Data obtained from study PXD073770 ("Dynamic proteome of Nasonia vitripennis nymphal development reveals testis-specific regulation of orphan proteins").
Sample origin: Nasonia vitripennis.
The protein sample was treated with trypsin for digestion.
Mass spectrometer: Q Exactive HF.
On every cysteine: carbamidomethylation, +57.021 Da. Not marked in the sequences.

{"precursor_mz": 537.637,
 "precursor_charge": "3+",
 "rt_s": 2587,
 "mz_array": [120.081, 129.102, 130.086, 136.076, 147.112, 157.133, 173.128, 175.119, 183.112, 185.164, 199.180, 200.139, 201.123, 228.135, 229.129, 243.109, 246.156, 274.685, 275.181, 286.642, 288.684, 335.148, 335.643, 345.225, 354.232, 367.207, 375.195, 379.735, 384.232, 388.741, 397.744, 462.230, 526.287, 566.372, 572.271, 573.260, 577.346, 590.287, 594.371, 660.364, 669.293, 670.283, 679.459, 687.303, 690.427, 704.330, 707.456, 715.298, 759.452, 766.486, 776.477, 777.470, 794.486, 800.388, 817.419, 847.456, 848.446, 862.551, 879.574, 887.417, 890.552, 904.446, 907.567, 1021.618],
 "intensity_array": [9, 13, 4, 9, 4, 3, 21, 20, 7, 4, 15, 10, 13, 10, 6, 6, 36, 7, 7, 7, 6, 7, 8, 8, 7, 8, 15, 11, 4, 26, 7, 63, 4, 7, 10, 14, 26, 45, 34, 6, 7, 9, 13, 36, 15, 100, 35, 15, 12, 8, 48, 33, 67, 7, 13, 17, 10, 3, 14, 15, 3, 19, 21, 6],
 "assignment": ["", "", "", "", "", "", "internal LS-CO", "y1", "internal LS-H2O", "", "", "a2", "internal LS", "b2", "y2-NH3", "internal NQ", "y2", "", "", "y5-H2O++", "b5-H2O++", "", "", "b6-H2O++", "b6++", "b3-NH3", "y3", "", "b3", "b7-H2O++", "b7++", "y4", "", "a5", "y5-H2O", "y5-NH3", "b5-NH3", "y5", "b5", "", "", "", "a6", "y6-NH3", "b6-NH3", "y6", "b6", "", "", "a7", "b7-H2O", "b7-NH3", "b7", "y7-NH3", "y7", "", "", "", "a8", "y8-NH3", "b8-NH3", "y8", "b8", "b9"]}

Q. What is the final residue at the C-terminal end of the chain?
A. Arginine (R)

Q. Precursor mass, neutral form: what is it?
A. 1609.889 Da, from (m/z − 1.00728) × 3.

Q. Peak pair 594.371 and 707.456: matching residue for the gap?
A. Observed difference: 113.085. Matching residue: leucine or isoleucine (L/I). Residue mass: 113.084.

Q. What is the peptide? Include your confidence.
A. {"QVRPLLSLNQSEAR": 0.99}

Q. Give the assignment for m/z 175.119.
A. It is y1 at m/z 175.119: the last residue (R), charge 1+.

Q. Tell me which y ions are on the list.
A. y1, y2, y3, y4, y5, y6, y7 and y8.

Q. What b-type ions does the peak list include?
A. b2, b3, b5, b6, b7, b8 and b9.